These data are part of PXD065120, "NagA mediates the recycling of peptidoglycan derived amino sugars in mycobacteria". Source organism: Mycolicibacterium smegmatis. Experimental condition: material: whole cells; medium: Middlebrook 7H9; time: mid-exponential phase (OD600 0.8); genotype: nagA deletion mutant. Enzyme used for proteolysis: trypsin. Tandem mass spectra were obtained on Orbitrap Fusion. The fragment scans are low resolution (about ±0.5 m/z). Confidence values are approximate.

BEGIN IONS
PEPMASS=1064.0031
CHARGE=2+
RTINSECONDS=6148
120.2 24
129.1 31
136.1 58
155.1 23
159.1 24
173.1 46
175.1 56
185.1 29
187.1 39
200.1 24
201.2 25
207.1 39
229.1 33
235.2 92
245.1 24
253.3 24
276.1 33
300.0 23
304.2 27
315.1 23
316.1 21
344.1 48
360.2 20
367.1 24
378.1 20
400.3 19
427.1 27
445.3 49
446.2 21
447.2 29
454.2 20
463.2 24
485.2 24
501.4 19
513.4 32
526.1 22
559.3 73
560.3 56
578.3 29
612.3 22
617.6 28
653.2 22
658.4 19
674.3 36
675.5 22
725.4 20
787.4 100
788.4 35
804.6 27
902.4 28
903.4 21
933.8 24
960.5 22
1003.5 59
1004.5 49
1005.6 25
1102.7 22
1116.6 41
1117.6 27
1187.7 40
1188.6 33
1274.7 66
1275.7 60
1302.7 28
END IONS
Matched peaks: 175.1 y(1) +R; 445.3 y(4) +GNV; 559.3 y(5) +N; 674.3 y(6) +D; 787.4 y(7) +L; 902.4 y(8) +D; 1003.5 y(9) +T; 1116.6 y(10) +I; 1187.7 y(11) +A; 1274.7 y(12) +S; 235.2 b(2) +YA; 463.2 b(4) +LD; 578.3 b(5) +D; 725.4 b(6) +F; 207.1 a(2); 120.2 F immonium; 788.4 y(7) isotope; 1117.6 y(10) isotope; 1188.6 y(11) isotope; 1275.7 y(12) isotope
Putative peptide: YALDDFQSAITDLDNGNVR (firm)
Precursor error: +0.0 ppm; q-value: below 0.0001; Protein: Alcohol dehydrogenase (MSMEG_1977, A0QTV3); Location: 316-334